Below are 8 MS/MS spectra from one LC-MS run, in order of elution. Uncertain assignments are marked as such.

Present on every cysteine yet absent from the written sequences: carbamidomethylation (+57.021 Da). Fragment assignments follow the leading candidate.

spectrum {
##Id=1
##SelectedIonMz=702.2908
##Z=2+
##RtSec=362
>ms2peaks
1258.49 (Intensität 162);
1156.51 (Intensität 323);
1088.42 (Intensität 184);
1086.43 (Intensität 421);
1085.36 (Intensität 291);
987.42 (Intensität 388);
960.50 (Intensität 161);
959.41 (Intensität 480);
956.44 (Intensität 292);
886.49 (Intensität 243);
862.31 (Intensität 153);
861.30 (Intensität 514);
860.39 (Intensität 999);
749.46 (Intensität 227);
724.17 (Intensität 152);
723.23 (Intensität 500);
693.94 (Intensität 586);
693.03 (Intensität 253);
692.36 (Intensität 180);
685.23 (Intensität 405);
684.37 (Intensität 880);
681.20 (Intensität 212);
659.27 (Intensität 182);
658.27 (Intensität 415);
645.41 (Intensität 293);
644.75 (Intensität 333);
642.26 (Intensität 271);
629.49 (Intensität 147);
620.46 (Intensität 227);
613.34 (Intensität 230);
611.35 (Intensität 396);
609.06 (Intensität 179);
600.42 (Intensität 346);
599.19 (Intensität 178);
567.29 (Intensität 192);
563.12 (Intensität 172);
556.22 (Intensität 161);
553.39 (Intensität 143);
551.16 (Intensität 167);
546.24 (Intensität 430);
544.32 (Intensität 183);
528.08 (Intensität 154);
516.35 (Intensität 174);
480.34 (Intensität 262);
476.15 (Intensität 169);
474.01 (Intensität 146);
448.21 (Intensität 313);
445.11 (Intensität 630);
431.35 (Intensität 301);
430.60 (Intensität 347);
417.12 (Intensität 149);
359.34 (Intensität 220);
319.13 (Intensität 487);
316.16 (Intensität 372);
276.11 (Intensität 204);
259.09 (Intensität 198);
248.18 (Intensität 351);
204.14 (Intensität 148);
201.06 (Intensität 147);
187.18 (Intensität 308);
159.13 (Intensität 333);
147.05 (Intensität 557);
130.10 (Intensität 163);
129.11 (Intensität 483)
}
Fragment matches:
y1 +K 147.05
y2 +T 248.18
y3 +A 319.13
y4 +E 448.21
y5 +D 563.12
y6 +C 723.23
y7 +H 860.39
y7²⁺ 430.60
y8 +V 959.41
y8²⁺ 480.34
y9 +E 1088.42
y11²⁺ +AQ(+0.98) 644.75
b2 +DA 187.18
b3 +Q(+0.98) 316.16
b4 +E 445.11
b5 +V 544.32
b6 +H 681.20
b8 +CD 956.44
b9 +E 1085.36
b10 +A 1156.51
y1-H2O 129.11
y5-NH3 546.24
a2 159.13
a4 417.12
y6 isotope 724.17
y7 isotope 861.30
y8 isotope 960.50
Shortlist: {"DAQ(+0.98)EVHCDEATK": "99%"}
Mods: deamidation on Q3; Precursor error: -0.0 ppm; Bonds covered: 11 of 11; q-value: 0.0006; Precursor neutral mass: 1402.567 Da

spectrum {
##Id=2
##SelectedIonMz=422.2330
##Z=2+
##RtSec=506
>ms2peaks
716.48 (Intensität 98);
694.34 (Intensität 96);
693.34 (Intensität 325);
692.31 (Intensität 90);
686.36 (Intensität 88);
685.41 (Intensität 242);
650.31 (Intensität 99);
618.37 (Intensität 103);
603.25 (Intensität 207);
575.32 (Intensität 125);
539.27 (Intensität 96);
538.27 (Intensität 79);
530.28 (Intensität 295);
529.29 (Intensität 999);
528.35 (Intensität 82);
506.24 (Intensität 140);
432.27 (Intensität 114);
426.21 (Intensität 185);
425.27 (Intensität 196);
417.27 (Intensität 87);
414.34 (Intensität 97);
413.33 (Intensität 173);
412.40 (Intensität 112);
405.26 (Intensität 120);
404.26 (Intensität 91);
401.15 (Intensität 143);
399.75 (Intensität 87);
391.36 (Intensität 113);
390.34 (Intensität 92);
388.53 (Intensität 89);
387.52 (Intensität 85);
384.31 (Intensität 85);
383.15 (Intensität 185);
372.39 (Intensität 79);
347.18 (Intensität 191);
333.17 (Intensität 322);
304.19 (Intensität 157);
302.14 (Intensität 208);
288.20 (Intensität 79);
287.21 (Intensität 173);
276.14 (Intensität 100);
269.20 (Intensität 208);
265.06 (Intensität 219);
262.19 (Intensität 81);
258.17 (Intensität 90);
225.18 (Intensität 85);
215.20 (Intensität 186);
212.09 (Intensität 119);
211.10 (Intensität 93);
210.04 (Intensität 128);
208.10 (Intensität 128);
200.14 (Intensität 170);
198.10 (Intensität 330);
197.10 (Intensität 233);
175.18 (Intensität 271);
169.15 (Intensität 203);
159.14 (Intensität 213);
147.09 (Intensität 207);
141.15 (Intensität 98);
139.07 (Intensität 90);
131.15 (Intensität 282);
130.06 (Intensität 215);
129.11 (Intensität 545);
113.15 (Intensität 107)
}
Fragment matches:
y1 +K 147.09
y2 +Q(+0.98) 276.14
y3 +G 333.17
y4 +V 432.27
y5 +P 529.29
y7 +GV 685.41
b2 +GT 159.14
y1-H2O 129.11
y2-H2O 258.17
b2-H2O 141.15
b3-H2O 198.10
a2 131.15
p-H2O²⁺ 413.33
y5 isotope 530.28
y7 isotope 686.36
Shortlist: {"GTGVPVGQ(+0.98)K": "99%"}
Mods: deamidation on Q8; Precursor error: +2.0 ppm; Bonds covered: 6 of 8; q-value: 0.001; Precursor neutral mass: 842.451 Da

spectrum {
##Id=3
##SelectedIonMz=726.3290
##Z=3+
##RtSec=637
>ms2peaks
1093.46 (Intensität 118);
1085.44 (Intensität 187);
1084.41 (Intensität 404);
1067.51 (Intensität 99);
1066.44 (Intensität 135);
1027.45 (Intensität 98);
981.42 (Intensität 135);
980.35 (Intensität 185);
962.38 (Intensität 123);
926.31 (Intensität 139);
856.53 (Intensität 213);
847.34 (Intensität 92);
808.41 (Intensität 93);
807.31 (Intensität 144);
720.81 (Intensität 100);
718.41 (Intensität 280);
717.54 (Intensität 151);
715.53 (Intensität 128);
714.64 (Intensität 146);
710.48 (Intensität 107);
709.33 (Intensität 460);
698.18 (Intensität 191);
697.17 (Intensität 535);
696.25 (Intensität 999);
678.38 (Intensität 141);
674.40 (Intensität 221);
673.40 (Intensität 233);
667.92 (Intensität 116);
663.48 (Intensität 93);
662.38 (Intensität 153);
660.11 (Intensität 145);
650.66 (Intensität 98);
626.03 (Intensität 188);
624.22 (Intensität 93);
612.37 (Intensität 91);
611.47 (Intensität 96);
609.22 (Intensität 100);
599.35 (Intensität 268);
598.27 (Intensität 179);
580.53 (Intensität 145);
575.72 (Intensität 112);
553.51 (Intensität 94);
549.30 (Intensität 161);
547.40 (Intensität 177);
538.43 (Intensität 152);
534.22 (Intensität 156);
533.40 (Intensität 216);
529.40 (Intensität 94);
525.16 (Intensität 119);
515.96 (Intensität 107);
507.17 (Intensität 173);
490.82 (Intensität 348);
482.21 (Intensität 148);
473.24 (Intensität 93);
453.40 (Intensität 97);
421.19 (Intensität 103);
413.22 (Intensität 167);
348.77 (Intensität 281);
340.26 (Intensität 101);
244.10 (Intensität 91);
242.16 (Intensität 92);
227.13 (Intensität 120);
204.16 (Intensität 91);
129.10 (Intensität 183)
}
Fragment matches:
y3 +HQE 413.22
y6 +PGE 696.25
y6²⁺ 348.77
y8 +TE 926.31
y9 +T 1027.45
y10 +G 1084.41
y13²⁺ +ENI 720.81
b8 980.35
b8²⁺ 490.82
b9 +I 1093.46
b9²⁺ 547.40
b10²⁺ +G 575.72
y4-NH3 525.16
y7-H2O 807.31
b8-H2O 962.38
b12-H2O²⁺ 667.92
a6 709.33
y5 or y11²⁺ 599.35
y6 isotope 697.17
y7-H2O isotope 808.41
b8 isotope 981.42
y10 isotope 1085.44
Shortlist: {"EKVHENENIGTTEPGEHQE": "99%"}
Mods: none; Precursor error: -0.8 ppm; Bonds covered: 7 of 18; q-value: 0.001; Precursor neutral mass: 2175.965 Da

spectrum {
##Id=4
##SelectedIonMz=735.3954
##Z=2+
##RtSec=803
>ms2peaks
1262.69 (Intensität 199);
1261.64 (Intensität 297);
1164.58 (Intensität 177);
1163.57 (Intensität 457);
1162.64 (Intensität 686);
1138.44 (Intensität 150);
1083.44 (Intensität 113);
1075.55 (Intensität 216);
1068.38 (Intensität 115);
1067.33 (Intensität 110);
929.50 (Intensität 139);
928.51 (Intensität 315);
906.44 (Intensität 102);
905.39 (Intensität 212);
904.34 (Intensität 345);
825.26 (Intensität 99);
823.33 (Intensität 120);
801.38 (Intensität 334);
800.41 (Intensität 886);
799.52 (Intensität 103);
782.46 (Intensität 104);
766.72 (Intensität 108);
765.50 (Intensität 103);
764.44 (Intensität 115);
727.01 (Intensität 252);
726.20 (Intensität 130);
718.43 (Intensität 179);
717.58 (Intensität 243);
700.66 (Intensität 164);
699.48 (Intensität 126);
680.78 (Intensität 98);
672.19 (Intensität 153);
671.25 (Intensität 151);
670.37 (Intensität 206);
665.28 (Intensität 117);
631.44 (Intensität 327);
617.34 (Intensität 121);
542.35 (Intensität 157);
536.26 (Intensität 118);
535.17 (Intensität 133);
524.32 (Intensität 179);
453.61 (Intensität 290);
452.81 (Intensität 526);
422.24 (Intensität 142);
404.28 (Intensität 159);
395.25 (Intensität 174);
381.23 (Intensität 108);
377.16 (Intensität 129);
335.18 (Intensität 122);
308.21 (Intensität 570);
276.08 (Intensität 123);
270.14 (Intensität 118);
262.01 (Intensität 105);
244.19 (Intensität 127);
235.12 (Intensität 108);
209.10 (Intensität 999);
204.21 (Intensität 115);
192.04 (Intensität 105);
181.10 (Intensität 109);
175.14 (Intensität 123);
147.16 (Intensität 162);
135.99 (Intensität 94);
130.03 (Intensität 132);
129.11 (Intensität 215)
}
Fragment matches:
y1 +R 175.14
y7 800.41
y8 +K 928.51
y9 +F 1075.55
y10 +S 1162.64
y11 +V 1261.64
y11²⁺ 631.44
b2 +AH 209.10
b3 +V 308.21
b4 +S 395.25
b5 +F 542.35
b6 +K 670.37
y7-H2O 782.46
b4-H2O 377.16
b5-H2O 524.32
a2 181.10
y7 isotope 801.38
y8 isotope 929.50
y10 isotope 1163.57
y11 isotope 1262.69
Shortlist: {"AHVSFKPTVAQQ(+0.98)R": "60%", "AHVSFKPTVAQ(+0.98)QR": "40%"}
The site of the modification is ambiguous.
Precursor neutral mass: 1468.776 Da

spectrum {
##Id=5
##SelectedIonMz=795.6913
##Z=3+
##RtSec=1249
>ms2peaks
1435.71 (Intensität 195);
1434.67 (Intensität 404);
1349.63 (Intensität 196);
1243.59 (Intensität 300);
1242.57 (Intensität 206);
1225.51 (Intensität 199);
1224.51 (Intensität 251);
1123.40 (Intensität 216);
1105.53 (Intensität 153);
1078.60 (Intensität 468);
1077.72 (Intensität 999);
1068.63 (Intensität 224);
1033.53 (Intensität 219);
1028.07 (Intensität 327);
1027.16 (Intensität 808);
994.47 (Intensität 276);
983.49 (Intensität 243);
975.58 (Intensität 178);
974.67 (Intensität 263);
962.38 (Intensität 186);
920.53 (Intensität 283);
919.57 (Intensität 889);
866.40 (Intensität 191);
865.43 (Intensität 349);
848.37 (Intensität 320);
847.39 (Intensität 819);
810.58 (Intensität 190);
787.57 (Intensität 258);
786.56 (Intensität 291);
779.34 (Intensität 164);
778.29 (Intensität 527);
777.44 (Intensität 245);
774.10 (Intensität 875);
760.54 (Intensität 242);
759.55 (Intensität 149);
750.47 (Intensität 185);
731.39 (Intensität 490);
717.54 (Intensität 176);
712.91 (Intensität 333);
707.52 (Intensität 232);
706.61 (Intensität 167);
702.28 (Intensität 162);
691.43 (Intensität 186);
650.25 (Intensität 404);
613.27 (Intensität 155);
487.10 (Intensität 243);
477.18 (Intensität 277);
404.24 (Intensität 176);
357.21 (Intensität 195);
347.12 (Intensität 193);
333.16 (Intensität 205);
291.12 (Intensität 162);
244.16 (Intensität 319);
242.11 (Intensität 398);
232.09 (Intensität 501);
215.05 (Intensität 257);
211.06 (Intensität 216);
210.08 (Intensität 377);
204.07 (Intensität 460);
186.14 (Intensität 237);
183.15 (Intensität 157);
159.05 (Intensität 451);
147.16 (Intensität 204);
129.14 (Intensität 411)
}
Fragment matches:
y1 +K 147.16
y3 +GS 291.12
y5 +GE 477.18
y7 +TL 691.43
y8 +S 778.29
y9 +S 865.43
y10 +E 994.47
y11 +E 1123.40
y12 +T 1224.51
y14 +PI 1434.67
y16²⁺ +GK 810.58
y20²⁺ 1027.16
y21²⁺ +T 1077.72
b2 +AC 232.09
b3 +T 333.16
y1-H2O 129.14
y11-H2O 1105.53
y21-H2O²⁺ 1068.63
a2 204.07
y12²⁺ or y18³⁺ 613.27
y19-H2O²⁺ or b19-H2O²⁺ 974.67
y19²⁺ or b19²⁺ 983.49
y8 isotope 779.34
y9 isotope 866.40
y12 isotope 1225.51
y14 isotope 1435.71
Shortlist: {"ACTSQ(+0.98)GCGKPITEESSTLGEGSK": "60%"}
Precursor neutral mass: 2384.052 Da

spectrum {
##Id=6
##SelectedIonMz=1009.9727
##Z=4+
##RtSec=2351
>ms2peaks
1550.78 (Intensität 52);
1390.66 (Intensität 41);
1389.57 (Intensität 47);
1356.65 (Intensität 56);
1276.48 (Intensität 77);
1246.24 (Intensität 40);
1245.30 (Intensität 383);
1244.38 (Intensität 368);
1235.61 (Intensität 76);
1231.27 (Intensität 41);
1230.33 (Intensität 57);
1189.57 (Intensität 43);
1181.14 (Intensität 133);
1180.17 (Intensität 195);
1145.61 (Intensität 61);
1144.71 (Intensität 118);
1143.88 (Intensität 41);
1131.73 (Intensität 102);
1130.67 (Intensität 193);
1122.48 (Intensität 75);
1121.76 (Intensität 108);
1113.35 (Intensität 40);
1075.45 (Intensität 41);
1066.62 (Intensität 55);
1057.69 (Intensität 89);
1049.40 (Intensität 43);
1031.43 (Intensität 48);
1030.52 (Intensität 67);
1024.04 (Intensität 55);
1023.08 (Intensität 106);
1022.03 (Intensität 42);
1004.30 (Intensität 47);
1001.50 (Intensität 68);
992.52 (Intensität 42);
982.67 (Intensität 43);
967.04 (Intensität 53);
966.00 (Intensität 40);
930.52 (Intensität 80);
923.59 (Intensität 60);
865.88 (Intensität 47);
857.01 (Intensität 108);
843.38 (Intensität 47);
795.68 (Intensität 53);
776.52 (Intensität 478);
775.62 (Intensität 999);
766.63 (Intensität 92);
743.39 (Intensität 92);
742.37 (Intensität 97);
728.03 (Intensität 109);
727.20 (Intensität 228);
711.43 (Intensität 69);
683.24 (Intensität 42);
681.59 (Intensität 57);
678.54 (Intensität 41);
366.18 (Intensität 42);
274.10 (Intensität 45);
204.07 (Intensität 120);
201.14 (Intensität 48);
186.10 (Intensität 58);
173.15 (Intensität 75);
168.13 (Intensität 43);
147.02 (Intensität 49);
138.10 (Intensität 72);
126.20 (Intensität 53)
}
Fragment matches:
y1 +K 147.02
y6 742.37
y7 +T 843.38
y12 1356.65
y13²⁺ +P 727.20
y14 +P 1550.78
y14²⁺ 775.62
b2 +SL 201.14
b13 1389.57
b16²⁺ +PPF 865.88
b17²⁺ +E 930.52
b19²⁺ +GQ 1023.08
b20²⁺ +S 1066.62
b21²⁺ +Q 1130.67
b22²⁺ +V 1180.17
b23²⁺ +Q 1244.38
b10-H2O 1049.40
b16-H2O²⁺ 857.01
b20-H2O²⁺ 1057.69
b21-H2O²⁺ 1121.76
a2 173.15
b13 isotope 1390.66
Shortlist: {"SLPMDHPDSSQHGPPFEGQSQVQPPPSQ(+0.98)EATPLQQEK": "60%", "SLPMDHPDSSQHGPPFEGQSQVQPPPSQEATPLQQEK isolated at M+1": "10%", "SLPMDHPDSSQHGPPFEGQSQVQPPPSQEATPLQQ(+0.98)EK": "10%", "SLPMDHPDSSQHGPPFEGQSQVQPPPSQEATPLQ(+0.98)QEK": "5%"}
Precursor neutral mass: 4035.862 Da

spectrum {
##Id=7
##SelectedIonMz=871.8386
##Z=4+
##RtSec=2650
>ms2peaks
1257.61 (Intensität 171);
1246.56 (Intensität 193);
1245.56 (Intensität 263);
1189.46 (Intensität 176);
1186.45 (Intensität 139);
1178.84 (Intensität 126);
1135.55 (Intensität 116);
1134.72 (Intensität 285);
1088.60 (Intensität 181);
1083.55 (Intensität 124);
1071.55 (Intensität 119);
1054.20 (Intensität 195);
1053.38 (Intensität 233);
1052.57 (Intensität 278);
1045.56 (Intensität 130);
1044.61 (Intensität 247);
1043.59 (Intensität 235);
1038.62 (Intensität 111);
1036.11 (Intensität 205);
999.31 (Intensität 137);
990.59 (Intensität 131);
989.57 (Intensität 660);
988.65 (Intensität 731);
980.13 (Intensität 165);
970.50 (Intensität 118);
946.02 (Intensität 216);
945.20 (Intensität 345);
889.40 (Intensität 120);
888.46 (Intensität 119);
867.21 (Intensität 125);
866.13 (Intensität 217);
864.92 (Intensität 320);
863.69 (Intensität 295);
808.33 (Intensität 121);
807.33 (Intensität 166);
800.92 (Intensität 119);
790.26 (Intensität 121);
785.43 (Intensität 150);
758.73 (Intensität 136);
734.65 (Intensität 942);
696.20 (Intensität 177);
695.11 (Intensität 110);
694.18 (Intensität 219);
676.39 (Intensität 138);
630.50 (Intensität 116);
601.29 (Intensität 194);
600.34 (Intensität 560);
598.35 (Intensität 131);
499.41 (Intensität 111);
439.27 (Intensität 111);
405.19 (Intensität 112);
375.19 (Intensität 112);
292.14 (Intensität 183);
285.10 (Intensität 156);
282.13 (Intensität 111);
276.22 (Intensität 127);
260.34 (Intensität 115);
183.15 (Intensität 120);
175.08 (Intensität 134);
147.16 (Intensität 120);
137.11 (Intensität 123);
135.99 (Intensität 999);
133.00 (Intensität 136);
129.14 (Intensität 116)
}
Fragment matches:
y1 +R 175.08
y2 +T 276.22
y3 +V 375.19
y5 +PQ 600.34
y7 +CK 888.46
y9 +AE 1088.60
y12²⁺ +DYT 734.65
y14²⁺ +CT 864.92
y15²⁺ +C 945.20
y16²⁺ +S 988.65
y17²⁺ +Q 1052.57
b5 694.18
b6 +L 807.33
y9-NH3 1071.55
y17-H2O²⁺ 1043.59
b6-NH3 790.26
a1 133.00
Imm-Y 135.99
y5 isotope 601.29
b5 isotope 695.11
Shortlist: {"CQ(+0.98)CDELCSYYQSCCTDYTAECKPQVTR isolated at M+1": "85%"}
Mods: deamidation on Q2; Bonds covered: 13 of 26; Precursor neutral mass: 3483.325 Da (M+1 peak)

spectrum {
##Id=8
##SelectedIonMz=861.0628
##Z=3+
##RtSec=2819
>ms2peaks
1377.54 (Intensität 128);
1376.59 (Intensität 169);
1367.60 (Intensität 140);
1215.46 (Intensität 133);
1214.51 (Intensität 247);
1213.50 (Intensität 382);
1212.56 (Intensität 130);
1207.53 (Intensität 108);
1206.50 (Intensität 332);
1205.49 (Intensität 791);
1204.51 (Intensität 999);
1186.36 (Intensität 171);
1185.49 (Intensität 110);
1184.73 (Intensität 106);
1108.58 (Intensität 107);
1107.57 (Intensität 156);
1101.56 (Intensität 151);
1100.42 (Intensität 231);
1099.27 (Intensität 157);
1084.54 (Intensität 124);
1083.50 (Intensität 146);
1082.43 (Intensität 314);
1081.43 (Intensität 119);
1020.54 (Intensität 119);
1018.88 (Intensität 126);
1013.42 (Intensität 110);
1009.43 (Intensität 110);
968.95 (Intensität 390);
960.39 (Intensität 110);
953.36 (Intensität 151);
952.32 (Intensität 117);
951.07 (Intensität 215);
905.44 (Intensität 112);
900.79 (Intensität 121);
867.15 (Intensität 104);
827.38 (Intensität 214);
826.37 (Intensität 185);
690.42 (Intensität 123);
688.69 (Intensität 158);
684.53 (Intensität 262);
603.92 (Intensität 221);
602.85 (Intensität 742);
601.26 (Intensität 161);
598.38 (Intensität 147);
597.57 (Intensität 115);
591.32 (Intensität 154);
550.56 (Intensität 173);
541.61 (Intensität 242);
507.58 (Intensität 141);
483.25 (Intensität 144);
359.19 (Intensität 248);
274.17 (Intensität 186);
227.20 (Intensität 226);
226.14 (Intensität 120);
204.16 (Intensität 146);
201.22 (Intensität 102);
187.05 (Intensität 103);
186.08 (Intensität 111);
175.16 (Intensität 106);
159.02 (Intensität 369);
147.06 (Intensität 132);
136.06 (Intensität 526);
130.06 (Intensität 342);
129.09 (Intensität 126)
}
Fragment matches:
y1 +K 147.06
y5 591.32
y6 +V 690.42
y8 +SQ 905.44
y9 +D 1020.54
y10 +S 1107.57
y11 +P 1204.51
y11²⁺ 602.85
y12 +Y 1367.60
y12²⁺ 684.53
b5 601.26
b7 +PQ(+0.98) 827.38
b8 +W 1013.42
b9 +S 1100.42
b10 +L 1213.50
b11 +Y 1376.59
b11²⁺ 688.69
y1-H2O 129.09
y1-NH3 130.06
b9-H2O 1082.43
a10 1185.49
Imm-Y 136.06
Imm-W 159.02
b9-H2O isotope 1083.50
b9 isotope 1101.56
y10 isotope 1108.58
y11 isotope 1205.49
b10 isotope 1214.51
b11 isotope 1377.54
Shortlist: {"ERADEPQ(+0.98)WSLYPSDSQVSEEVK isolated at M+1": "90%"}
Mods: deamidation on Q7; Bonds covered: 12 of 21; Precursor neutral mass: 2580.167 Da (M+1 peak)

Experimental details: Species: Homo sapiens. The study asks whether pregnancy-related proteins in cerebrospinal fluid are associated with preeclampsia. CSF collected at spinal anesthesia from preeclamptic women, normotensive pregnant women and non-pregnant women was compared by label-free proteomics. Recorded for this sample: material: cerebrospinal fluid; clinical group: non-pregnant. Proteins were proteolysed with trypsin. Instrument and fragmentation method: Orbitrap Fusion Lumos, HCD. Fragment m/z values are accurate only to about 0.5.